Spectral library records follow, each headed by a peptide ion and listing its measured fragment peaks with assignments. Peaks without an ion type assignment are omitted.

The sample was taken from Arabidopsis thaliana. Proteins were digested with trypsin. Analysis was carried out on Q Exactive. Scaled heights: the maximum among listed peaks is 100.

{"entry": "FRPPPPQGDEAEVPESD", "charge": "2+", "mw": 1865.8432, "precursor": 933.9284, "ms2": [[199.107, 6, "int PE-CO"], [221.076, 2, "y2"], [227.102, 21, "int PE"], [287.148, 8, "b2-NH3"], [296.122, 1, "int PES-H2O"], [304.176, 8, "b2"], [314.133, 6, "int PES"], [326.169, 2, "int EVP"], [350.116, 2, "y3"], [429.161, 7, "y4-H2O"], [447.170, 67, "y4"], [546.237, 3, "y5"], [587.780, 1, "b11-H2O²⁺"], [596.789, 3, "b11²⁺"], [661.307, 12, "b12²⁺"], [710.839, 13, "b13²⁺"], [820.445, 2, "b7"], [992.490, 3, "b9"], [1192.570, 5, "b11"], [1321.611, 31, "b12"], [1392.685, 20, "a13"], [1420.679, 100, "b13"], [1563.676, 9, "y15"]]}
Match probability: 99%